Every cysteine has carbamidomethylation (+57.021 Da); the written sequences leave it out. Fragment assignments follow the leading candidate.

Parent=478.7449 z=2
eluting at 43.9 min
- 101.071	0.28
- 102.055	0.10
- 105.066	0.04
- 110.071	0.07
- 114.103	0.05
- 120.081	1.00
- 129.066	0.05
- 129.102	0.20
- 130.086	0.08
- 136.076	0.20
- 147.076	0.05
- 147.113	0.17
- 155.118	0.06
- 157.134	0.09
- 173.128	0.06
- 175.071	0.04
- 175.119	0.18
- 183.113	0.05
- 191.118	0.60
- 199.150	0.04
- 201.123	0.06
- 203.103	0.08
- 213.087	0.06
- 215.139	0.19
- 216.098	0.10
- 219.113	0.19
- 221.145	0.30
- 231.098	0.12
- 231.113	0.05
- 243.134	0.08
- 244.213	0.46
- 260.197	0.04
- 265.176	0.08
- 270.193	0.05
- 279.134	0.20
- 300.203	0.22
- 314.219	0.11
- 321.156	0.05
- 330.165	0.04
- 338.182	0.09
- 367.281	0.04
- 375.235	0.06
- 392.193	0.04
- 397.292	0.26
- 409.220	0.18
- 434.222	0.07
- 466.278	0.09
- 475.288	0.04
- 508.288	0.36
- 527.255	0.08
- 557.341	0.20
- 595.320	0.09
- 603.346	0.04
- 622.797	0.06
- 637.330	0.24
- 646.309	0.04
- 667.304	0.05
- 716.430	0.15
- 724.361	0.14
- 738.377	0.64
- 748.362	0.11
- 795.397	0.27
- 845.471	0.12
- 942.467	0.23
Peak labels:
102.055,immonium E
120.081,immonium F
136.076,immonium Y
175.119,y1
191.118,a2
203.103,int. TE-CO
213.087,int. TE-H2O
219.113,b2
231.098,int. TE
321.156,y2-NH3
330.165,int. TEV
338.182,y2
392.193,y3-NH3
409.220,y3
434.222,y7-H2O^2
508.288,y4
637.330,y5
738.377,y6
Proposed peptides:
#1 AFTEVAYR (very strong)
Modifications: none | Formula: C44H65N11O13 | Calculated mass: 955.4763 Da | Explained intensity: 44% | Bonds covered: 6 of 7 | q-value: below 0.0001 | Protein's organism: Entamoeba histolytica | Residues whose order the peaks leave open: A1-F2

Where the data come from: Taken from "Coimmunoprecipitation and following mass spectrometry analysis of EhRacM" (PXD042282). The sample originates from Entamoeba histolytica HM-1:IMSS. Experimental condition: strain: HM-1:IMSS; material: trophozoites; genotype: HA-EhRacM overexpression; treatment: DSP crosslinking; medium: BIS medium; extract: anti-HA co-immunoprecipitation eluate. Digested with trypsin. MS used: Orbitrap Fusion Lumos.